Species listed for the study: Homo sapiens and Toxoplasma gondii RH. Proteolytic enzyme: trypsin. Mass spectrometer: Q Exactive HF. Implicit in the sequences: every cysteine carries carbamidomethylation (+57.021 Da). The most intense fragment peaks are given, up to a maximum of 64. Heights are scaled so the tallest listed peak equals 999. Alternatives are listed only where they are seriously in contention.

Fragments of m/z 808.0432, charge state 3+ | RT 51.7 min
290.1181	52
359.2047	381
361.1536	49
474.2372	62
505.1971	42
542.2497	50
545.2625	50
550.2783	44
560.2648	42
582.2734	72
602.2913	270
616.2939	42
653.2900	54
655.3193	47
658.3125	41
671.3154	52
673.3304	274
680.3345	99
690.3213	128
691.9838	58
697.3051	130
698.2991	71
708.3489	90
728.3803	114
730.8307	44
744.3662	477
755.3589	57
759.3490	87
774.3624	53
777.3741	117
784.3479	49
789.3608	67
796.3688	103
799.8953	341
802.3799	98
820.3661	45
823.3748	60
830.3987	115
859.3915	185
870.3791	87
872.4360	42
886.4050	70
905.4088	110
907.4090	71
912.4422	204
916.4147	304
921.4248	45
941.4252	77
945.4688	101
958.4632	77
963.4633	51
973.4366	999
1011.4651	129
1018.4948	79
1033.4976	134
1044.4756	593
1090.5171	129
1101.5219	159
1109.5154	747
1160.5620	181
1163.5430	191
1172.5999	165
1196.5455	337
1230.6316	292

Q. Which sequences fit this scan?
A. AM[Oxidation]AALPHPSAAESQAGGDAAGADPSR
Match confidence: high

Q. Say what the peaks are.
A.
mz,ion
973.4366,y11+
1044.4756,y12+
744.3662,y8+
359.2047,y3+
916.4147,y10+
673.3304,y7+
602.2913,y6+
1163.5430,b12+
859.3915,y9+
945.4688,b10-H2O+
802.3799,p-NH3+++
708.3489,b7+
582.2734,b12++
474.2372,b5+
290.1181,b3+
963.4633,b10+
545.2625,y5+
361.1536,b4+
655.3193,y7-H2O+